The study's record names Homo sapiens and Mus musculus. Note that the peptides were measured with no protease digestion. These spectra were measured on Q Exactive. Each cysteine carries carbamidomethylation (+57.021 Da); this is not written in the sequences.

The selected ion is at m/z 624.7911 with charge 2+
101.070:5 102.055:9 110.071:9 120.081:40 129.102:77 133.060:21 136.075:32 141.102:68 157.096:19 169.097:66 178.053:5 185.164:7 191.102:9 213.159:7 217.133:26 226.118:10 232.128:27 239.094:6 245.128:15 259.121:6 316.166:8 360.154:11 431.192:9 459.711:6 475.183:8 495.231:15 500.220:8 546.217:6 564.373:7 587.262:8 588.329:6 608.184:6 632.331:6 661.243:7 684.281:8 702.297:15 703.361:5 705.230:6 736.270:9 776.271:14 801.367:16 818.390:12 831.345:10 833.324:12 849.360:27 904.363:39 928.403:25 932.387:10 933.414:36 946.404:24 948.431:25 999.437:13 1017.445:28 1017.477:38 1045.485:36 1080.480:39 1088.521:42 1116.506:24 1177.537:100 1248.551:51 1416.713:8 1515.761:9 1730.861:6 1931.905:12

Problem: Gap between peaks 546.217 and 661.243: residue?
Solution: It works out to 115.026, which fits aspartate (D) (residue mass 115.027).

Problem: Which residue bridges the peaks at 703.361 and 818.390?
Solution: Subtraction gives 115.029, which matches the residue mass of aspartate (D) (115.027).

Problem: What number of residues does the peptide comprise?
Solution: It contains 12 residues.

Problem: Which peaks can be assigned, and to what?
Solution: 133.060 y2 +GG; 232.128 y3 +V; 588.329 y6 +DKI; 703.361 y7 +D; 818.390 y8 +D; 933.414 y9 +D; 1080.480 y10 +F; 1177.537 y11 +P; 169.097 b2 +AP; 316.166 b3 +F; 431.192 b4 +D; 546.217 b5 +D; 661.243 b6 +D; 776.271 b7 +D; 904.363 b8 +K; 1017.445 b9 +I; 801.367 y8-NH3; 999.437 b9-H2O; 500.220 b9-H2O 2+; 141.102 a2; 129.102 internal-VG-CO; 157.096 internal-VG; 185.164 internal-IV-CO; 213.159 internal-IV; 217.133 internal-PF-CO; 245.128 internal-PF; 360.154 internal-PFD; 475.183 internal-PFDD; 705.230 internal-PFDDDD; 120.081 F immonium

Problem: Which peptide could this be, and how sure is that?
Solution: APFDDDDKIVGG, high, 99%